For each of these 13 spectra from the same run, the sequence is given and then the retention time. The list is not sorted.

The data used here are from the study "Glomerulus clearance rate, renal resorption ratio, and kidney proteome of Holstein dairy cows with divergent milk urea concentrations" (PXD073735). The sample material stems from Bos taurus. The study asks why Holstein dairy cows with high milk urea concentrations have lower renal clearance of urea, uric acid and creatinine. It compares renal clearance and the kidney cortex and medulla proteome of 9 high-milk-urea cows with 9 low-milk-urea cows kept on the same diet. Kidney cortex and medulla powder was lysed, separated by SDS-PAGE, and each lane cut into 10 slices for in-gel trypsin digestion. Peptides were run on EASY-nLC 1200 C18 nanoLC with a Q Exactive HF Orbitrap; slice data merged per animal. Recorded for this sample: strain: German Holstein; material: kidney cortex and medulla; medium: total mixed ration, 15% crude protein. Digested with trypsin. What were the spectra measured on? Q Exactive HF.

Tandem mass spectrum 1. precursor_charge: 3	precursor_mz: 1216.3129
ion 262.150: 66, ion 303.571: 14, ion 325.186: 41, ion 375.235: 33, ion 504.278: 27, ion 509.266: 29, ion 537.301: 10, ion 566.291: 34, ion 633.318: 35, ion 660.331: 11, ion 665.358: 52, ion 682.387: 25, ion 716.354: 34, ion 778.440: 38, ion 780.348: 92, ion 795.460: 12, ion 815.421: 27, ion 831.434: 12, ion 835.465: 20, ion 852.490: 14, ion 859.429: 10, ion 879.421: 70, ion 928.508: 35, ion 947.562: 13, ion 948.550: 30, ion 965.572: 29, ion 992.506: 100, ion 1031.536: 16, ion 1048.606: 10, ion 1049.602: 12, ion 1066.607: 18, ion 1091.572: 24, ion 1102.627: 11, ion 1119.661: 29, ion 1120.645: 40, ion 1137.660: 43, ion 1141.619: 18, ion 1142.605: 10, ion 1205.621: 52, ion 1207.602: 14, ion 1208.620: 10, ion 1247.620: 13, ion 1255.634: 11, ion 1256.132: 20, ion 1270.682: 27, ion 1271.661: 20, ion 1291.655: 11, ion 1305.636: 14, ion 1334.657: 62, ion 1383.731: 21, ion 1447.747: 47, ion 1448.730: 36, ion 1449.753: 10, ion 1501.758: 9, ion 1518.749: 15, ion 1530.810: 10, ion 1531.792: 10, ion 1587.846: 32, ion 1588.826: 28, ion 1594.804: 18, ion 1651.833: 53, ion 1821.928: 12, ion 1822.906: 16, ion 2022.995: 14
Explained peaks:
992.506,y8+
780.348,y6+
879.421,y7+
262.150,y2+
1334.657,y11+
1651.833,y14+
1205.621,y10+
665.358,b7-NH3+
1447.747,y12+
1137.660,b12+
325.186,PVQ internal
1120.645,b12-NH3+
778.440,b8-NH3+
633.318,y5+
928.508,y8-CH4SO+
566.291,b6-NH3+
716.354,y6-CH4SO+
375.235,y3+
948.550,b10-NH3+
965.572,b10+
1119.661,b12-H2O+
509.266,b5-NH3+
815.421,y7-CH4SO+
504.278,y4+
682.387,b7+
1091.572,y9+
835.465,b9-NH3+
1256.132,y23++ isotope
1066.607,b11+
1141.619,y10-CH4SO+
1594.804,y13+
2022.995,y19+
852.490,b9+
947.562,b10-H2O+
1821.928,y16+
795.460,b8+
1049.602,b11-NH3+
1255.634,y23++
1048.606,b11-H2O+
1530.810,y13-CH4SO+
Ranking: {"QLGNLGVLGITAPVQYGGSGLGFLENVLVM[+15.9949]EEISR": "99%"}
Recorded at 85.6 min

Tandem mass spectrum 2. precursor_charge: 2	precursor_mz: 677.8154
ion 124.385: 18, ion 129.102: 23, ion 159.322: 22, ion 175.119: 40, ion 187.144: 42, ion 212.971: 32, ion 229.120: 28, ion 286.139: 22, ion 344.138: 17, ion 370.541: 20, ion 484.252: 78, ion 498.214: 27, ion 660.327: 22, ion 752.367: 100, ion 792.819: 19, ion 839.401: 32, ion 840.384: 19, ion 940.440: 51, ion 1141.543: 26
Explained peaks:
752.367,y7+
484.252,y4+
940.440,y9+
175.119,y1+
839.401,y8+
229.120,VE internal
498.214,b5-H2O+
286.139,b3+
Ranking: {"ADVETSPGNPPDR": "99%"}
Recorded at 21.1 min

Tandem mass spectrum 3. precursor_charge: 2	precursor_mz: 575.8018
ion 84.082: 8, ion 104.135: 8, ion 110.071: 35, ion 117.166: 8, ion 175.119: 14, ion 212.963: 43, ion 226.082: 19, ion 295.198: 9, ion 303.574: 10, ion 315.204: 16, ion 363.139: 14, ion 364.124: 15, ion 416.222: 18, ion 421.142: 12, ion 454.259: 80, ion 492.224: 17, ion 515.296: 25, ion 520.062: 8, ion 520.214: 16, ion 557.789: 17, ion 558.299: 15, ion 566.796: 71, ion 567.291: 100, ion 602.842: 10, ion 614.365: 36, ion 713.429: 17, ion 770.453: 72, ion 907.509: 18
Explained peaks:
567.291,precursor-NH3++
454.259,y9++
770.453,y8+
566.796,precursor-H2O++
614.365,y6+
110.071,Imm-H
515.296,y5+
226.082,b2-H2O+
907.509,y9+
416.222,y4+
713.429,y7+
520.214,b5-NH3+
364.124,b3-NH3+
175.119,y1+
363.139,b3-H2O+
421.142,b4-NH3+
Ranking: {"QDHGVVVSGPR": "99%"}
Recorded at 18.3 min

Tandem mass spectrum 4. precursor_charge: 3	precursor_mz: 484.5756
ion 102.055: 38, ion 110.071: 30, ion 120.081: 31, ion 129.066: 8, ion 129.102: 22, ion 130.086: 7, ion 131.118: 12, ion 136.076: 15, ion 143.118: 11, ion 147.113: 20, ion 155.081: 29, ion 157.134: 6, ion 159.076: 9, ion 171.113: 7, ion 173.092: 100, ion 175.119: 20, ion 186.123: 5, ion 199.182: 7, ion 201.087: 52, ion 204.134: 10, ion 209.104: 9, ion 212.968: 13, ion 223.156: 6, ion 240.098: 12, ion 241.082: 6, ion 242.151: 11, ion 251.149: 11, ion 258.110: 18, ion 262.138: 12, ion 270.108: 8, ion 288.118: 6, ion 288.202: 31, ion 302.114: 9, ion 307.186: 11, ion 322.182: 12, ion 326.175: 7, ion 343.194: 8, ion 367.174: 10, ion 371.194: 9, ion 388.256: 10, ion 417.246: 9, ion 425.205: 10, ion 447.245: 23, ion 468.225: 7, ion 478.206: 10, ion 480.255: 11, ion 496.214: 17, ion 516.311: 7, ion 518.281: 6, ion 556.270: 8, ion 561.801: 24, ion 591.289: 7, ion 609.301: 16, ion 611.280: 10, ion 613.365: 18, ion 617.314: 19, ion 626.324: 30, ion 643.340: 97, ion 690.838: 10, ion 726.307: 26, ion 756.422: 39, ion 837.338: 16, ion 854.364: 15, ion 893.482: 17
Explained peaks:
173.092,a2+
643.340,y5+
201.087,b2+
756.422,y6+
102.055,Imm-E
288.202,y2+
110.071,Imm-H
626.324,y11++
561.801,y10++
447.245,y7++
175.119,y1+
617.314,y11-H2O++
893.482,y7+
251.149,HL internal
690.838,y12++
367.174,SAAH internal
209.104,AH internal
417.246,y3+
159.076,SA internal
270.108,ESA-H2O internal
288.118,ESA internal
518.281,y9++
223.156,HL-CO internal
Ranking: {"AEESAAHLPEEIR": "99%"}
Probable co-eluting peptide: IQDWYDK [z=2] - y1+ 147.113, b2+ 242.151, y2+ 262.138, y3+ 425.205, y4+ 611.280, y5+ 726.307, y6+ 854.364
Recorded at 35.0 min

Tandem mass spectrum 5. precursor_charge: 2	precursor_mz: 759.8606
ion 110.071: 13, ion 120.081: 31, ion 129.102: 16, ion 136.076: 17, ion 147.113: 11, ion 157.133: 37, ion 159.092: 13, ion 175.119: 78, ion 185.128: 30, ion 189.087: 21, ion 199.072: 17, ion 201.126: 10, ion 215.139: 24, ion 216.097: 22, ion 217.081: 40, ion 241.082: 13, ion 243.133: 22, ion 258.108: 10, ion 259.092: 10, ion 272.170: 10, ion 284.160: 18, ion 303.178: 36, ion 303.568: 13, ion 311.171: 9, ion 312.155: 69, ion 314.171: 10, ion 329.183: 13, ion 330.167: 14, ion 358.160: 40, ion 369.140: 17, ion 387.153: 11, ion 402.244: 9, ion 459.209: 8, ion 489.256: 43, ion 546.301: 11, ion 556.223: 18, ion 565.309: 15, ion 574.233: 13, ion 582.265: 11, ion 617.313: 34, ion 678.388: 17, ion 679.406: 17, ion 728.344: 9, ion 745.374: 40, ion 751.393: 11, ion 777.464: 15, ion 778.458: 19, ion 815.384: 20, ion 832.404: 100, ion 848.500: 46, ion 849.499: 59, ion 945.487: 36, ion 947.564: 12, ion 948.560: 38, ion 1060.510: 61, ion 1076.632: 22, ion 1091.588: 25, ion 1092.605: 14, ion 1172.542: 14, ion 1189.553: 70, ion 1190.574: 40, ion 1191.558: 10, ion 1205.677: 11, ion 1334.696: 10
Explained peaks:
832.404,y6+
175.119,y1+
1189.553,y9+
312.155,b3-H2O+
1060.510,y8+
489.256,y3+
358.160,IED internal
217.081,b2+
745.374,y5+
945.487,y7+
303.178,y2+
617.313,y4+
215.139,TI internal
216.097,SQ internal
243.133,IE internal
189.087,a2+
815.384,y6-NH3+
556.223,b5-H2O+
199.072,b2-H2O+
330.167,b3+
1172.542,y9-NH3+
329.183,LSQ internal
159.092,Imm-W
574.233,b5+
728.344,y5-NH3+
311.171,LSQ-H2O internal
459.209,b4+
Ranking: {"DTIEDLSQQWQR": "99%"}
Recorded at 63.5 min

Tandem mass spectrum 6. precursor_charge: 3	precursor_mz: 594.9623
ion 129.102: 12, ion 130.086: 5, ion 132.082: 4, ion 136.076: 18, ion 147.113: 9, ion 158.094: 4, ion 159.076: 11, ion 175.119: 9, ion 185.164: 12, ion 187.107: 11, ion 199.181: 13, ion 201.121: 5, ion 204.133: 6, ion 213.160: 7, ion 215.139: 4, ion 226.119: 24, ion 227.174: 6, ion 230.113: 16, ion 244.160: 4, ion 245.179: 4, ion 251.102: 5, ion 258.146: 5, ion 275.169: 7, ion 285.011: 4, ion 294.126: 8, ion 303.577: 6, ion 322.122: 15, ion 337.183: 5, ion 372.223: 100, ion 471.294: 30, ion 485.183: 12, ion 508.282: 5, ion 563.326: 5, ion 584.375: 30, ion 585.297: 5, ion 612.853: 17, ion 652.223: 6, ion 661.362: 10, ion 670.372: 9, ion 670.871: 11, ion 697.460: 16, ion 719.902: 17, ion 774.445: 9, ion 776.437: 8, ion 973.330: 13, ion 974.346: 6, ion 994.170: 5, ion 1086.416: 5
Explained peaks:
372.223,y3+
471.294,y4+
584.375,y5+
226.119,PQ internal
136.076,Imm-Y
697.460,y6+
322.122,b2+
973.330,b8+
199.181,LL-CO internal
485.183,b3+
185.164,IV-CO internal
129.102,y1-H2O+
147.113,y1+
294.126,a2+
213.160,IV internal
275.169,y2+
227.174,LL internal
130.086,y1-NH3+
258.146,y2-NH3+
1086.416,b9+
Ranking: {"C[+71.0371]FYNSDGDLLIVPQK": "99%"}
Recorded at 66.0 min

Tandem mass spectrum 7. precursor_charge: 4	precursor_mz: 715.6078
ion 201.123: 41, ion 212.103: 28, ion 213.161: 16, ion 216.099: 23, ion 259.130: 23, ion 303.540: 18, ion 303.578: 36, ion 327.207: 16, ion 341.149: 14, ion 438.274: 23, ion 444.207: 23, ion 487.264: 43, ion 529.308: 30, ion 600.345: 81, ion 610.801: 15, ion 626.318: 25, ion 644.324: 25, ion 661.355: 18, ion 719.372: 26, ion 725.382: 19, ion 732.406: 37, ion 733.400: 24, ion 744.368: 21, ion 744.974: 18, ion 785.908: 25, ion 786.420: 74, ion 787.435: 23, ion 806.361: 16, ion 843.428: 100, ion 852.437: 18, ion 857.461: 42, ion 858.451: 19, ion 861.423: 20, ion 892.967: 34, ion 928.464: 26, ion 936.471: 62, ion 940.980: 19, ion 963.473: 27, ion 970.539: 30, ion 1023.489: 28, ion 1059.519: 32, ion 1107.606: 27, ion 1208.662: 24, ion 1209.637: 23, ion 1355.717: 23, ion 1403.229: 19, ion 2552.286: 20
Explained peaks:
843.428,y14++
600.345,y5+
786.420,y6+
936.471,y16++
487.264,y4+
857.461,y7+
201.123,b2+
892.967,y15++
970.539,y8+
1023.489,y17++
1107.606,y9+
644.324,b6+
785.908,y13++
626.318,b6-H2O+
1208.662,y10+
1355.717,y11+
216.099,NT internal
444.207,NTEV internal
725.382,b7-H2O+
Ranking: {"SINTEVVAC[+71.0371]SVDSQFTHLAWINTPR": "99%"}
Recorded at 78.3 min

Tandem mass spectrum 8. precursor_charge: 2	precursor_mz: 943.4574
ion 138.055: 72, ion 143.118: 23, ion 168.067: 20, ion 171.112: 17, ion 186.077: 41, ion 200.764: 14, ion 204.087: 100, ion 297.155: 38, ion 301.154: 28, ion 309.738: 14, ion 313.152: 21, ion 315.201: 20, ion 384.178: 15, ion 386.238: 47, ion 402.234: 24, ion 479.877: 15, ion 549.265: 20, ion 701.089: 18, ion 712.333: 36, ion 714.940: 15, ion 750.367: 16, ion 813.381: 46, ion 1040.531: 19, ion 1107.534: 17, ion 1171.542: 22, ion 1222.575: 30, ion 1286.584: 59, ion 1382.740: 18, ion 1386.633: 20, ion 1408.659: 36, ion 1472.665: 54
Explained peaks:
1286.584,y11+
1472.665,y13+
813.381,y7+
297.155,b4-H2O+
712.333,y6+
1222.575,y11-CH4SO+
402.234,y4+
143.118,a2+
1171.542,y10+
549.265,y5+
315.201,y3+
171.112,b2+
Ranking: {"GISGVSVDMNITYM[+15.9949]SPAK": "99%"}
Recorded at 59.2 min

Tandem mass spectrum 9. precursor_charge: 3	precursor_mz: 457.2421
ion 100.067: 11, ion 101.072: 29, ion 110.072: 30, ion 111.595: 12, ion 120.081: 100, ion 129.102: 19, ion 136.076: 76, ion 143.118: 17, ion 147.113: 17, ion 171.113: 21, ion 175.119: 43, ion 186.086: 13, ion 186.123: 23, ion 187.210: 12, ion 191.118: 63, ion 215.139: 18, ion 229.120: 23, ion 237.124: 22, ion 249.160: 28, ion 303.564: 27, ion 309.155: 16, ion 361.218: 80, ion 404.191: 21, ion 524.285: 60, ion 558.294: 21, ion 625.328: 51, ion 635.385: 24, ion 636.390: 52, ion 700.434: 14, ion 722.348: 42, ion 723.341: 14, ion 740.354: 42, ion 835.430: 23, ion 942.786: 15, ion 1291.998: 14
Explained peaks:
120.081,Imm-F
361.218,y3+
136.076,Imm-Y
191.118,a2+
524.285,y4+
625.328,y5+
175.119,y1+
722.348,y6-H2O+
740.354,y6+
101.072,Imm-Q
835.430,y7-H2O+
171.113,GL internal
404.191,b4+
143.118,GL-CO internal
186.086,QG internal
Ranking: {"AFQGLLDTYSVR": "99%"}
Recorded at 62.7 min

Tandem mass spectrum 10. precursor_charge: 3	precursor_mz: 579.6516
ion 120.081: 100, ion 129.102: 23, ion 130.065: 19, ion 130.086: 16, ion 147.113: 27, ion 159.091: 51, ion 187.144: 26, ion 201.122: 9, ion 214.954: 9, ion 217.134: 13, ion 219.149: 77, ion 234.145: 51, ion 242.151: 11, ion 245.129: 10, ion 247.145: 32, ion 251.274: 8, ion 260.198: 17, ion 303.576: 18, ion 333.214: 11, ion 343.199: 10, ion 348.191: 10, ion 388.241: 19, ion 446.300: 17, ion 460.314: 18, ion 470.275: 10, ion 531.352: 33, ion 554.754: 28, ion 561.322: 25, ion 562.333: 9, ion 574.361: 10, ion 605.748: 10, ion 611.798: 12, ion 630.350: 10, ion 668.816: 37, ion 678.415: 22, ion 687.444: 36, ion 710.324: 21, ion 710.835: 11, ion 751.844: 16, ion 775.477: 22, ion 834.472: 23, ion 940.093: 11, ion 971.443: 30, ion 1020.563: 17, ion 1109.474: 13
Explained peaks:
120.081,Imm-F
219.149,a2+
234.145,y2+
159.091,Imm-W
687.444,y6+
247.145,b2+
147.113,y1+
129.102,y1-H2O+
834.472,y7+
446.300,y4+
1020.563,y8+
130.086,y1-NH3+
242.151,LQ internal
333.214,y3+
348.191,b3+
574.361,y5+
343.199,TLQ internal
201.122,VT internal
Ranking: {"FVTLQQWM[+15.9949]LQLVSK": "99%"}
Recorded at 78.4 min

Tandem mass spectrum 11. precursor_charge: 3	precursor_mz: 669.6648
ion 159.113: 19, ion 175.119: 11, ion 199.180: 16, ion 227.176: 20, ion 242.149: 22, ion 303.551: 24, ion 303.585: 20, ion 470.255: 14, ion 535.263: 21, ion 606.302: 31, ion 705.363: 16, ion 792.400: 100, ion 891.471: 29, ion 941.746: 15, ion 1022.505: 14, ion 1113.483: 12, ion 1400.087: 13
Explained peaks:
792.400,y7+
606.302,y5+
891.471,y8+
242.149,b2+
535.263,y4+
227.176,II internal
199.180,II-CO internal
705.363,y6+
470.255,b4+
1022.505,y9+
175.119,y1+
Ranking: {"LQDIINC[+71.0371]NMVSVAQMTR": "99%"}
Recorded at 68.2 min

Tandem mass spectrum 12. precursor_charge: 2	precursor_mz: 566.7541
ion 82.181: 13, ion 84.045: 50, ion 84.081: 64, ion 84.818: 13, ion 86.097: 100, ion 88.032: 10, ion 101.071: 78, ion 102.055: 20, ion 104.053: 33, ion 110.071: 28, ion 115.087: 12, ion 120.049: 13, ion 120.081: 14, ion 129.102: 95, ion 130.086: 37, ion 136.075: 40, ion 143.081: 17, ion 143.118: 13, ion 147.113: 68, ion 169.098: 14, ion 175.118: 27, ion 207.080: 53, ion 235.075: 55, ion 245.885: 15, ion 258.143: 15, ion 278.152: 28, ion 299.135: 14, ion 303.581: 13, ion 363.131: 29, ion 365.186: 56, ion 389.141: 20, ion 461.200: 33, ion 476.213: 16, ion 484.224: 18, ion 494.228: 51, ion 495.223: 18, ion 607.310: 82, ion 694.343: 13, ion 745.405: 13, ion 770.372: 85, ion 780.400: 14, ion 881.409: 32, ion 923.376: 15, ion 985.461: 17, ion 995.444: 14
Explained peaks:
86.097,Imm-L/I
129.102,y1-H2O+
770.372,y6+
607.310,y5+
101.071,Imm-Q
147.113,y1+
84.081,Imm-K-NH3
365.186,y3+
235.075,b2+
207.080,a2+
494.228,y4+
84.045,Imm-E-H2O
136.075,Imm-Y
130.086,y1-NH3+
104.053,Imm-M
881.409,y7-NH3+
363.131,b3+
278.152,y2+
102.055,Imm-E
484.224,y8-H2O++
985.461,y8+
476.213,y4-H2O+
299.135,b3-CH4SO+
120.049,a1+
Ranking: {"M[+15.9949]SQYLESMK": "99%"}
Recorded at 29.3 min

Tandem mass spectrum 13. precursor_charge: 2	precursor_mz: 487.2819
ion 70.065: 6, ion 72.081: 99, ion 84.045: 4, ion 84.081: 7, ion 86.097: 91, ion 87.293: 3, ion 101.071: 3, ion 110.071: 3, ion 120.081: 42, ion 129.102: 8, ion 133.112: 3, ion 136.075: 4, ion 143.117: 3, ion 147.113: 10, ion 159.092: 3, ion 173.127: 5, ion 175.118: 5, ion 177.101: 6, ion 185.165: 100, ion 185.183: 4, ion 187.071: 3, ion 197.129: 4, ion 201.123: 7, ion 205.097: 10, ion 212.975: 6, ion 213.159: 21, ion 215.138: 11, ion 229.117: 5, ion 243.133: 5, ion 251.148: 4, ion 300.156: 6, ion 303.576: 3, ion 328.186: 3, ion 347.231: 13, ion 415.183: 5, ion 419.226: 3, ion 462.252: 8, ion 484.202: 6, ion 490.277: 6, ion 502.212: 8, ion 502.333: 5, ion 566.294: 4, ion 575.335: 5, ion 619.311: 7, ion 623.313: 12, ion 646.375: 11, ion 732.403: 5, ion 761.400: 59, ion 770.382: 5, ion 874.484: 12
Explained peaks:
185.165,a2+
72.081,Imm-V
86.097,Imm-L/I
761.400,y7+
213.159,b2+
347.231,y3+
874.484,y8+
646.375,y6+
147.113,y1+
129.102,y1-H2O+
462.252,y4+
84.081,Imm-K-NH3
201.123,SI internal
300.156,LDA internal
173.127,SI-CO internal
575.335,y5+
415.183,DALD internal
229.117,LD internal
187.071,DA internal
328.186,b3+
Ranking: {"VLDALDSIK": "99%"}
Probable co-eluting peptide: FGFGFGGTGK [z=2] - b2+ 205.097, y5+ 419.226, y6+ 566.294, y7+ 623.313, y8+ 770.382
Recorded at 53.9 min